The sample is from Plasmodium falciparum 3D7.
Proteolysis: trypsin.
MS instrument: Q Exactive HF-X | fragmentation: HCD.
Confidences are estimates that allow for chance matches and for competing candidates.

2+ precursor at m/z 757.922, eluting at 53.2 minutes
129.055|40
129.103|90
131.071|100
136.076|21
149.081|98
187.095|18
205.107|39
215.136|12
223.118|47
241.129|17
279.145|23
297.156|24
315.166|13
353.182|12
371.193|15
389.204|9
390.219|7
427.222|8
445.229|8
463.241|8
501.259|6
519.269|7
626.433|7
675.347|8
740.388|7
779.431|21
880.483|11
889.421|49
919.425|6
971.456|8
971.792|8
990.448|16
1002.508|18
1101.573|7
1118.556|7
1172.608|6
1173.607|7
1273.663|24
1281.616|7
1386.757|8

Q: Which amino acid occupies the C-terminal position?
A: Arginine [R].

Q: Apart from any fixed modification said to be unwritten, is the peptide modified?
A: The answer is no.

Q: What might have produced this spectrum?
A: KITAVIPYYGYAR (prob. 0.99)

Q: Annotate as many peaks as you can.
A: 889.42 is y7 | 1273.66 is y11 | 136.08 is Imm-Y | 1002.51 is y8 | 1386.76 is y12 | 626.43 is b6 | 1101.57 is y9 | 1173.61 is y10 M+1 | 1172.61 is y10

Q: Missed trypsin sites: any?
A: The chain stayed uncut after K1, which makes 1.

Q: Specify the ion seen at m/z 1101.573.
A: The peak at m/z 1101.573 is y9: the last 9 residues (VIPYYGYAR), charge 1+.